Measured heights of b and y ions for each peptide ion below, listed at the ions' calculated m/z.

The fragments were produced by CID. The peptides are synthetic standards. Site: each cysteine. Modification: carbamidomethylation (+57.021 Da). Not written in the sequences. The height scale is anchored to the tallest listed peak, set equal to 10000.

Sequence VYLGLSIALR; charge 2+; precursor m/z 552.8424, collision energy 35
(175.119, 300) = y1
(263.139, 4399) = b2
(288.203, 1200) = y2
(359.240, 1801) = y3
(376.223, 1899) = b3
(421.777, 1500) = y8++
(433.245, 800) = b4
(472.324, 1700) = y4
(503.308, 600) = y9++
(546.329, 1600) = b5
(559.356, 4299) = y5
(633.361, 800) = b6
(672.440, 1400) = y6
(729.462, 7002) = y7
(746.445, 600) = b7
(817.482, 800) = b8
(842.546, 10000) = y8
(930.566, 600) = b9
(1005.609, 300) = y9

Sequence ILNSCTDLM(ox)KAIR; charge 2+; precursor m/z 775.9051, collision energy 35
(341.218, 385) = b3
(359.240, 769) = y3
(487.335, 1154) = y4
(562.284, 385) = y9++
(596.789, 385) = b10++
(605.800, 2693) = y10++
(634.370, 769) = y5
(662.821, 10000) = y11++
(689.329, 769) = b6
(719.363, 3076) = y12++
(747.455, 3462) = y6
(804.356, 1154) = b7
(862.482, 1538) = y7
(963.529, 2693) = y8
(1123.560, 1538) = y9
(1192.570, 385) = b10
(1210.592, 1538) = y10
(1263.607, 385) = b11
(1324.635, 1154) = y11
(1376.691, 1154) = b12

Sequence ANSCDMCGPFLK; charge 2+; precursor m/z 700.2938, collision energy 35
(260.197, 1100) = y2
(273.119, 900) = b3
(407.265, 500) = y3
(426.709, 400) = y7++
(433.150, 600) = b4
(484.222, 300) = y8++
(504.318, 2400) = y4
(548.177, 1300) = b5
(561.340, 7300) = y5
(564.238, 800) = y9++
(607.754, 10000) = y10++
(664.775, 2200) = y11++
(679.217, 3501) = b6
(721.370, 4500) = y6
(839.248, 1300) = b7
(852.411, 3101) = y7
(896.270, 1000) = b8
(967.438, 3999) = y8
(993.322, 200) = b9
(1127.468, 2700) = y9
(1140.391, 1000) = b10
(1214.500, 3301) = y10
(1253.475, 2000) = b11